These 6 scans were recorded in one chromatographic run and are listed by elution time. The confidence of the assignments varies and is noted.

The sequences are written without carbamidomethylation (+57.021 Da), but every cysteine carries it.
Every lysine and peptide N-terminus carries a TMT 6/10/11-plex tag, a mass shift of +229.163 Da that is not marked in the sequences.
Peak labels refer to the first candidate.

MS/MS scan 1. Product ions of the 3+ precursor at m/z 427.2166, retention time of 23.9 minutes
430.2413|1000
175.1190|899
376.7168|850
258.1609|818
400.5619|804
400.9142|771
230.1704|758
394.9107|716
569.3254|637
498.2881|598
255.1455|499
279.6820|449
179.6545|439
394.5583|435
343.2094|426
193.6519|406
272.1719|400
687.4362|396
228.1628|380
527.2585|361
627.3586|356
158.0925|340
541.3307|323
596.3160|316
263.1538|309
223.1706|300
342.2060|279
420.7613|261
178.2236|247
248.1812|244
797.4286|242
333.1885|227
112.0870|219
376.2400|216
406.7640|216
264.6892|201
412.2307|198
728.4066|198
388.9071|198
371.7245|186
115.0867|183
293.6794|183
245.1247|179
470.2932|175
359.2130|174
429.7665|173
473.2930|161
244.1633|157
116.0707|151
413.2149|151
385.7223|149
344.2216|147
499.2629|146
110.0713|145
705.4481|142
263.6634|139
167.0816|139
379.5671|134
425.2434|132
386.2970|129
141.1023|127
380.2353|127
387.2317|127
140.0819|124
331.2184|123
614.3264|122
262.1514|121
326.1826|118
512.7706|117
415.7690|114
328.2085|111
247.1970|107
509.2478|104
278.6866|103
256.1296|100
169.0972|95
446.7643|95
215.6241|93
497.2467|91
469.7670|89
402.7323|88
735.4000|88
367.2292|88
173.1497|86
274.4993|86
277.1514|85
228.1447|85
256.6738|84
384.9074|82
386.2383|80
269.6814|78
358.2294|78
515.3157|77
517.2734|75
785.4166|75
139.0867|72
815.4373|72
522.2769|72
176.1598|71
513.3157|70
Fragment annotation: y1 +R (175.1190); y2 +S (262.1514); y3 +A (333.1885); y4 +P (430.2413); y4(2+) (215.6241); b1 +E (359.2130); b2 +R (515.3157); b2(2+) (258.1609); b3(2+) +A (293.6794); b4(2+) +P (342.2060); y1-NH3 (158.0925); y2-NH3 (245.1247); y4-H2O (412.2307); y4-NH3 (413.2149); y5-H3PO4 (499.2629); y6-H3PO4 (596.3160); b2-NH3 (498.2881); b3-NH3 (569.3254); b5-H3PO4(2+) (376.7168); b6-H3PO4(2+) (425.2434); a1 (331.2184); precursor-H3PO4(3+) (394.5583); PAS internal (256.1296); R-NH3 immonium (112.0870); tag ion (230.1704)
Interpretation: ERAPS(ph)PASR
Estimated confidence: 0.99
Could also be: none
Elemental formula: C47[13C]4H88N16[15N]O19P; Explained intensity: 38%; Order not fixed by the main ion series: none

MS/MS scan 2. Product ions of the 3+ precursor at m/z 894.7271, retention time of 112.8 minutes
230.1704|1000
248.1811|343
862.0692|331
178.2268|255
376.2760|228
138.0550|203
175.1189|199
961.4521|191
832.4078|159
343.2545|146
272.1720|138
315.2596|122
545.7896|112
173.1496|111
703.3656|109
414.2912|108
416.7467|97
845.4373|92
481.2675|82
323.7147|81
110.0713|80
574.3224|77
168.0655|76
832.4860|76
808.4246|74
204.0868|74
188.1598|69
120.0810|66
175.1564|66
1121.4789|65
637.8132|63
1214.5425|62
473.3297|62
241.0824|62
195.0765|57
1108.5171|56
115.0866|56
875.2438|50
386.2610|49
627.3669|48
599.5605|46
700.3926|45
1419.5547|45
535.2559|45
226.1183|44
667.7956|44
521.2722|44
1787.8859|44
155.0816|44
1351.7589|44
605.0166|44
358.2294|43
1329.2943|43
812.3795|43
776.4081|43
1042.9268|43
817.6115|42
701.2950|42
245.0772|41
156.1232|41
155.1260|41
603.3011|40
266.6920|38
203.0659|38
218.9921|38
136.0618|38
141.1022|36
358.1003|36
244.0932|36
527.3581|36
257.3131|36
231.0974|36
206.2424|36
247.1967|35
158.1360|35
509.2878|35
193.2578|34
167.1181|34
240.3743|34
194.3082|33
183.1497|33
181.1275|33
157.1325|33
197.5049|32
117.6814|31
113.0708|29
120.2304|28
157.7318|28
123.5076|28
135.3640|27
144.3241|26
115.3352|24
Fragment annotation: y1 +K (376.2760); y2(2+) +R (266.6920); y4(2+) +GG (323.7147); y6 +GE (832.4860); y6(2+) (416.7467); y7(2+) +E (481.2675); y8(2+) +E (545.7896); y9(2+) +D (603.3011); b1 +I (343.2545); b2 +A (414.2912); b3 +C (574.3224); b4 +E (703.3656); b5 +E (832.4078); b6 +E (961.4521); b7 +F (1108.5171); y10-H3PO4(2+) (637.8132); y13-H3PO4(2+) (812.3795); y18-H3PO4(2+) (1121.4789); a1 (315.2596); precursor-H3PO4(3+) (862.0692); GEG internal (244.0932); F immonium (120.0810); tag ion (230.1704)
Interpretation: IACEEEFSDS(ph)DEEGEGGRK
Estimated confidence: 0.90
Could also be: IACEEEFS(ph)DSDEEGEGGRK - 0.05
The peaks do not settle the modification site.
Elemental formula: C101[13C]8H171N26[15N]2O46PS; Explained intensity: 45%; Order not fixed by the main ion series: S8-S10, G14-E15

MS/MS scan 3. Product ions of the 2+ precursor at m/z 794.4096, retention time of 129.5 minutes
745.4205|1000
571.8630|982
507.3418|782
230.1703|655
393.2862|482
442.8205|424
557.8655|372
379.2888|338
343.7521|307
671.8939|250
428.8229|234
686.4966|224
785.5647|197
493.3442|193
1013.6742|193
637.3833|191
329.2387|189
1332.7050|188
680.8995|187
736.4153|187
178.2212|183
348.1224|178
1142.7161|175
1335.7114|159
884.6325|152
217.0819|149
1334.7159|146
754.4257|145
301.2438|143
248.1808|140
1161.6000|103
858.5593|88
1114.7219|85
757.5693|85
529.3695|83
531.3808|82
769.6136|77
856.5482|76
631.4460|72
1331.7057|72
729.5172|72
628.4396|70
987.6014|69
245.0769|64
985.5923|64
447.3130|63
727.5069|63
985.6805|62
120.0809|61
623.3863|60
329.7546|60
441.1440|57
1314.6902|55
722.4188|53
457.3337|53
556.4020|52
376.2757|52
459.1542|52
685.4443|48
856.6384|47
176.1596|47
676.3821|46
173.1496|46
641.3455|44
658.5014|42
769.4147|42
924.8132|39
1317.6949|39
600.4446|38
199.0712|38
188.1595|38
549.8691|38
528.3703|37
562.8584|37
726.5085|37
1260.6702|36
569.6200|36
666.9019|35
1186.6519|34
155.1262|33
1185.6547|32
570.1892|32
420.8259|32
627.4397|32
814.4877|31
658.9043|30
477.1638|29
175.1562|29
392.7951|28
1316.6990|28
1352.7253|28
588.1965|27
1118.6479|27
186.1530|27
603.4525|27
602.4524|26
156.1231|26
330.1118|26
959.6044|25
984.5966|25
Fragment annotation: b1 +V (329.2387); b2 +K (686.4966); b3 +V (785.5647); b4 +V (884.6325); b4(2+) (442.8205); b5 +E (1013.6742); b5(2+) (507.3418); b6 +E (1142.7161); b6(2+) (571.8630); b7(2+) +M (637.3833); y2-H3PO4 (217.0819); y3-H3PO4 (348.1224); y4-H3PO4 (477.1638); y8-H3PO4 (1161.6000); b6-H2O(2+) (562.8584); b8-H3PO4(2+) (671.8939); a1 (301.2438); a2 (658.5014); a3 (757.5693); a4 (856.6384); a5 (985.6805); a6 (1114.7219); precursor-H3PO4(2+) (745.4205); KV internal (457.3337); KVV internal (556.4020); KVVE internal (685.4443); tag ion (230.1703)
Interpretation: VKVVEEMS(ph)E
Estimated confidence: 0.99
Could also be: none
Elemental formula: C60[13C]8H117N12[15N]2O24PS; Explained intensity: 52%; Order not fixed by the main ion series: S8-E9

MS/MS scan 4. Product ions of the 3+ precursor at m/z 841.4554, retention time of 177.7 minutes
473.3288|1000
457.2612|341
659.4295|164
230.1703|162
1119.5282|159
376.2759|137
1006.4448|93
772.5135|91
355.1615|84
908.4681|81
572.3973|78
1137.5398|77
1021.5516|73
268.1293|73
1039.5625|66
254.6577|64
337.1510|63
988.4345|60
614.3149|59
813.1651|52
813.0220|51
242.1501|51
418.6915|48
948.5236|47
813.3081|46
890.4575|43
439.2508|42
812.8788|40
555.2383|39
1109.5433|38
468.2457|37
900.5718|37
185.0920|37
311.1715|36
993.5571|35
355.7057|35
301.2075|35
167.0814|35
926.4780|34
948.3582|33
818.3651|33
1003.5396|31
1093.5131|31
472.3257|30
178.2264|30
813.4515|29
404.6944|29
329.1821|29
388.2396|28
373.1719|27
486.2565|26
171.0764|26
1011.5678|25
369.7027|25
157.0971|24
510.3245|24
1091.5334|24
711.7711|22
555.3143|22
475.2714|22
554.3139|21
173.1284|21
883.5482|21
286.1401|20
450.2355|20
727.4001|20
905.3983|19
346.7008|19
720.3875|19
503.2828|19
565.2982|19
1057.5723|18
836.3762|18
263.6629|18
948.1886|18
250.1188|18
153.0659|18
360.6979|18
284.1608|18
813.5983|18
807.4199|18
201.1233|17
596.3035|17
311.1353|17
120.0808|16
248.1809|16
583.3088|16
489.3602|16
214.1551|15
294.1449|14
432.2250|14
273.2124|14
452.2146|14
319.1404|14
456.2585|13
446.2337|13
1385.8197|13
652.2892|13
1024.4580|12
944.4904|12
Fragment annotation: y1 +K (376.2759); y2 +P (473.3288); y3 +V (572.3973); y4 +S (659.4295); y5 +L (772.5135); y6 +Q (900.5718); y11 (1385.8197); b1 +A (301.2075); b2 +S (388.2396); b3 +S(ph) (555.2383); b4 +P (652.2892); b6 +PS (836.3762); b8 +ST (1024.4580); b9 +I (1137.5398); y6-NH3 (883.5482); b3-H3PO4 (457.2612); b4-H3PO4 (554.3139); b6-H2O (818.3651); b7-H2O (905.3983); b8-H3PO4 (926.4780); b8-H2O (1006.4448); b9-H3PO4 (1039.5625); b9-H2O (1119.5282); a1 (273.2124); a9 (1109.5433); PS-CO internal (157.0971); PS-H2O internal (167.0814); SL-CO internal (173.1284); PS internal (185.0920); SL internal (201.1233); LQ-CO internal (214.1551); LQ internal (242.1501); PST-H2O internal (268.1293); SVP internal (284.1608); PST internal (286.1401); SLQ-H2O internal (311.1715); SLQ internal (329.1821); PSST internal (373.1719); PSSTI internal (486.2565); PPSSTI internal (583.3088); PSTSLQ internal (614.3149); tag ion (230.1703)
Interpretation: ASS(ph)PPSSTIPSTSLQLSVPK
Estimated confidence: 0.98
Could also be: none
Elemental formula: C102[13C]8H187N24[15N]2O38P; Explained intensity: 65%; Order not fixed by the main ion series: P5-S6, S7-T8, P10-L14

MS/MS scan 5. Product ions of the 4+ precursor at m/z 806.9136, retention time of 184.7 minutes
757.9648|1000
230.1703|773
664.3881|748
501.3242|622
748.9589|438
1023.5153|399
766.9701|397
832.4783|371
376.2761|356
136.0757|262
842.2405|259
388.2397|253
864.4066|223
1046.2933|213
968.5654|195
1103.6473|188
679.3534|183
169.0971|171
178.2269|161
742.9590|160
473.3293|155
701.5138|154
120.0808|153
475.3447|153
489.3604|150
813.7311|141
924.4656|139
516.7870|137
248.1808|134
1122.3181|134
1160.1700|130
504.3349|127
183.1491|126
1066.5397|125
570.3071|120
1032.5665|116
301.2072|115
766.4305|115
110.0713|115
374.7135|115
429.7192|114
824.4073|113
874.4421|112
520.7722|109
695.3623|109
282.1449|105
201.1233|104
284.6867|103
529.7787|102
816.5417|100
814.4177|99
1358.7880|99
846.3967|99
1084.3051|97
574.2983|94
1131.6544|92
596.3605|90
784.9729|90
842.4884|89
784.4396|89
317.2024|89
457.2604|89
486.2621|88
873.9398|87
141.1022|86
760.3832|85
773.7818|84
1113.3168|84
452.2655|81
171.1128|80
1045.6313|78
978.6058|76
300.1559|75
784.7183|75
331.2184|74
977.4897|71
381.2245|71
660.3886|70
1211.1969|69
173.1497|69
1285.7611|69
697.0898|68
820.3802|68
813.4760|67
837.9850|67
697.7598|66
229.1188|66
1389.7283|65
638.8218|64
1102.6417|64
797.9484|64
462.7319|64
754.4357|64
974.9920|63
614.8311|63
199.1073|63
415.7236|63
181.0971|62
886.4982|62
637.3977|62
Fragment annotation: y1 +K (376.2761); y2 +Q (504.3349); y4(2+) +RD (388.2397); y6(2+) +GA (452.2655); y7 +E (1032.5665); y7(2+) (516.7870); y8(2+) +D (574.2983); y9(2+) +E (638.8218); y10 +L (1389.7283); y10(2+) (695.3623); y12(2+) +EE (824.4073); y13(2+) +V (873.9398); y14(2+) +T (924.4656); y15(2+) +T (974.9920); y16(2+) +P (1023.5153); b1 +T (331.2184); b8 (1066.5397); y6-NH3 (886.4982); b4-H3PO4 (596.3605); b6-H3PO4 (784.4396); b6-H2O (864.4066); b7-H2O (977.4897); b8-H3PO4 (968.5654); PTT-H2O internal (282.1449); PTT internal (300.1559); tag ion (230.1703); y13(2+) 13C (874.4421)
Interpretation: TPS(ph)VTSLALPTTVEELEDEGARDQK
Estimated confidence: 0.75
Could also be: TPSVT(ph)SLALPTTVEELEDEGARDQK - 0.15; T(ph)PSVTSLALPTTVEELEDEGARDQK - 0.05
The peaks do not settle the modification site.

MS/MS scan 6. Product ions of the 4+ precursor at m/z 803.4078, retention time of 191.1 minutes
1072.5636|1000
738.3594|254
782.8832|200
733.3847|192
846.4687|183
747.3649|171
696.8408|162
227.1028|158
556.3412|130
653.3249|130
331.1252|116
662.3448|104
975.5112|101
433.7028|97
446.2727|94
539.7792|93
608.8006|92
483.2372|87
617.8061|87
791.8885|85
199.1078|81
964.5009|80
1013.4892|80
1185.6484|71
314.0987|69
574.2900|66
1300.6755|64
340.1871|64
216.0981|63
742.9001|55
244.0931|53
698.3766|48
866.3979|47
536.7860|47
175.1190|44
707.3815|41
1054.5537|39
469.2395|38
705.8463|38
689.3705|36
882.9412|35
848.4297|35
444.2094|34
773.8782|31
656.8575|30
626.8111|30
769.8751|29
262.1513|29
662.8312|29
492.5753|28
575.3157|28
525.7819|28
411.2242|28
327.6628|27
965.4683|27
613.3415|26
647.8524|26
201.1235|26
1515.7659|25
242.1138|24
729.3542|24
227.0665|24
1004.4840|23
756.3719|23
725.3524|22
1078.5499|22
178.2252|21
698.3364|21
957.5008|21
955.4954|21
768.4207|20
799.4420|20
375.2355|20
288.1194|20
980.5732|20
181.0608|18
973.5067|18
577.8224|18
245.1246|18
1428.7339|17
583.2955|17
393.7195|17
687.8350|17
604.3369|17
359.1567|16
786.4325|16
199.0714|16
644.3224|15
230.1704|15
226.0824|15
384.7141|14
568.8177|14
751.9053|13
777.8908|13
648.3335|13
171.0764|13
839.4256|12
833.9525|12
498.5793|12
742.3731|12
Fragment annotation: y1 +R (175.1190); y2 +S (262.1513); y3 +L (375.2355); y4 +A (446.2727); y5 +E (575.3157); y6 +S (662.3448); y7 +A (733.3847); y8 +I (846.4687); y9 +E (975.5112); y10 +P (1072.5636); y10(2+) (536.7860); y11 +I (1185.6484); y12 +D (1300.6755); y13 +Q (1428.7339); y14 +S (1515.7659); b3(2+) +TRS(ph) (327.6628); b5 +PD (866.3979); b5(2+) (433.7028); b6 +V (965.4683); b6(2+) (483.2372); b7 +I (1078.5499); b7(2+) (539.7792); b8(2+) +S (583.2955); b9(2+) +S (626.8111); b11(2+) +AS (705.8463); b12(2+) +T (756.3719); b13(2+) +A (791.8885); b14(2+) +L (848.4297); b17(2+) +SQD (1013.4892); y2-NH3 (245.1246); y9-H2O (957.5008); y10-H2O (1054.5537); b3-H3PO4 (556.3412); b5-H3PO4 (768.4207); b5-H3PO4(2+) (384.7141); b7-H3PO4 (980.5732); b8-H2O(2+) (574.2900); b9-H3PO4(2+) (577.8224); b9-H2O(2+) (617.8061); b10-H3PO4(2+) (613.3415); b10-H2O(2+) (653.3249); b11-H3PO4(2+) (656.8575); b11-H2O(2+) (696.8408); b12-H3PO4(2+) (707.3815); b12-H2O(2+) (747.3649); b13-H3PO4(2+) (742.9001); b13-H2O(2+) (782.8832); b14-H3PO4(2+) (799.4420); b14-H2O(2+) (839.4256); b15-H2O(2+) (882.9412); b17-H3PO4(2+) (964.5009); b17-H2O(2+) (1004.4840); PE-CO internal (199.1078); IS internal (201.1235); SQ internal (216.0981); PE internal (227.1028); QD internal (244.0931); ASE internal (288.1194); SQD internal (331.1252); IPE internal (340.1871); ASEA internal (359.1567); PEIA internal (411.2242); LSQD internal (444.2094); tag ion (230.1704)
Interpretation: TRS(ph)PDVISSASTALSQDIPEIASEALSR
Estimated confidence: 0.90
Could also be: T(ph)RSPDVISSASTALSQDIPEIASEALSR - 0.05
The peaks do not settle the modification site.
Elemental formula: C129[13C]4H226N36[15N]O52P; Explained intensity: 81%; Order not fixed by the main ion series: T1-S3, P4-D5, A10-S11

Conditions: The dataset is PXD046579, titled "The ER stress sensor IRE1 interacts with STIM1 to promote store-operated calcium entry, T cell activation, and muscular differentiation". The sample originates from Mus musculus. Lysis, trypsin digestion, TMT labelling, pooling, Fe-NTA phosphopeptide enrichment; nanoLC C18 180 min gradient on Orbitrap Fusion Lumos, DDA with HCD MS2 in Orbitrap. The sample was digested using trypsin. Setup: Orbitrap Fusion Lumos, HCD.